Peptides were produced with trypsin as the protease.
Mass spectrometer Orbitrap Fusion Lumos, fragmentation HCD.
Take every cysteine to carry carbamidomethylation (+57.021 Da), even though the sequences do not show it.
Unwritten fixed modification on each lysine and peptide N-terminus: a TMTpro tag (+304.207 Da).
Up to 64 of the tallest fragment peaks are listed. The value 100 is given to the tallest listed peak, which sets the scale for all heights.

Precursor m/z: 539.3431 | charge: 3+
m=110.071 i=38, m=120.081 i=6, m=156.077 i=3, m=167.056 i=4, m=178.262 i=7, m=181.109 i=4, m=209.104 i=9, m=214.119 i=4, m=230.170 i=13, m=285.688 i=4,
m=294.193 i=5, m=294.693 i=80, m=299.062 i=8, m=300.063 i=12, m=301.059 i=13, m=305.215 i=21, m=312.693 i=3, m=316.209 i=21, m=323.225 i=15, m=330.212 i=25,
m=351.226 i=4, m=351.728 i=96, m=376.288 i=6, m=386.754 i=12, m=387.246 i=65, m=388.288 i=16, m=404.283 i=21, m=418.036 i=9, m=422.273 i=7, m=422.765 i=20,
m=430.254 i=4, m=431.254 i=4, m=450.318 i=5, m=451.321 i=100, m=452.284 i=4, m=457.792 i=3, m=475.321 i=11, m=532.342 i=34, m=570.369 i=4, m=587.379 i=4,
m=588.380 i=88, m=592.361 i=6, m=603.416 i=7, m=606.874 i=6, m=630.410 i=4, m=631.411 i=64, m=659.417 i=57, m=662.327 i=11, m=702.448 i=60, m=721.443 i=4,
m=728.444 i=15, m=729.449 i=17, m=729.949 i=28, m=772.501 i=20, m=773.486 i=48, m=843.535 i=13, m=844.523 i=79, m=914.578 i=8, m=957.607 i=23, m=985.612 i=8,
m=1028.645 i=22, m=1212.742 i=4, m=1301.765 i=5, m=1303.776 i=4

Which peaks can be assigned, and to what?
y1+ = 451.321, y2+ = 588.380, y2++ = 294.693, y3+ = 659.417, y3++ = 330.212, y4+ = 772.501, y4++ = 386.754, y5+ = 843.535, y5++ = 422.273, y6+ = 914.578, y6++ = 457.792, y7+ = 985.612, y10+ = 1212.742, y10++ = 606.874, b1+ = 404.283, b2+ = 475.321, b3+ = 532.342, b4+ = 631.411, b5+ = 702.448, b6+ = 773.486, b7+ = 844.523, b8+ = 957.607, b9+ = 1028.645, y2-H2O+ = 570.369, a1+ = 376.288, a4+ = 603.416, internal AH-CO = 181.109, internal AH = 209.104, internal AAA = 214.119, Imm-H = 110.071, intact tag = 305.215

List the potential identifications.
1) VAGVAAALAHK 99%

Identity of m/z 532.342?
m/z 532.342: b3+, the first 3 residues (VAG), charge 1+.

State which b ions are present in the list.
b1, b2, b3, b4, b5, b6, b7, b8 and b9.

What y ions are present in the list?
y1, y2, y3, y4, y5, y6, y7 and y10.